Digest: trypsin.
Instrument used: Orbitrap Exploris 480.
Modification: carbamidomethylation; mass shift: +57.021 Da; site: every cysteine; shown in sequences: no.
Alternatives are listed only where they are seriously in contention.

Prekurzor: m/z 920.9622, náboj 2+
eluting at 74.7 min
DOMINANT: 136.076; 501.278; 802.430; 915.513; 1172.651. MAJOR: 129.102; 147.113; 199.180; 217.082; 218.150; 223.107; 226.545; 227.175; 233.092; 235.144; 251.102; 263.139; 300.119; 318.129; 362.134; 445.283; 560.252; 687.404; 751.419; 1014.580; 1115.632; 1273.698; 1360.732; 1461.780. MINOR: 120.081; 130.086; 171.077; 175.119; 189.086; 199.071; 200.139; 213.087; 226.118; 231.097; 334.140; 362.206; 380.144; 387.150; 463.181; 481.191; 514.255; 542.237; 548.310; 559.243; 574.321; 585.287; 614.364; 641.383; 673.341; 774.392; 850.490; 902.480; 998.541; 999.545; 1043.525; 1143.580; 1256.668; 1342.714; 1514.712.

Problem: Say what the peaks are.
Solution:
y_1: 147.113
y_2: 218.150
y_5: 574.321
y_6: 687.404
y_7: 802.430
y_8: 915.513
y_9: 1014.580
y_10: 1115.632
y_11: 1172.651
y_12: 1273.698
y_13: 1360.732
y_14: 1461.780
b_2: 251.102
b_3: 380.144
b_4: 481.191
y_1-H2O: 129.102
y_1-NH3: 130.086
y_2-H2O: 200.139
y_12-NH3: 1256.668
y_13-H2O: 1342.714
b_2-H2O: 233.092
b_3-H2O: 362.134
b_4-H2O: 463.181
a_2: 223.107
internal TS-H2O: 171.077
internal TS: 189.086
internal SE-H2O: 199.071
internal ET-H2O: 213.087
internal SE: 217.082
internal ET: 231.097
internal SET-H2O: 300.119
internal SET: 318.129
imm. Y: 136.076

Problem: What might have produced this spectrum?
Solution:
#1 YSETSTGTVIDLENIAK | firm, 99%

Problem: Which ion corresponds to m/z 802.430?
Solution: For m/z 802.430, the assignment is y_7: the last 7 residues (DLENIAK), charge 1+.

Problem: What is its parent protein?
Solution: Serine-pyruvate aminotransferase/archaeal aspartate aminotransferase (Ferpe_0342, H9UAE0), residues 137 to 153.

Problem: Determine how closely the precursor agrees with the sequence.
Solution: Taking 920.9624 as the calculated m/z, the error equals -0.2 ppm.

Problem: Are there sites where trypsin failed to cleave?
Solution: Zero missed sites.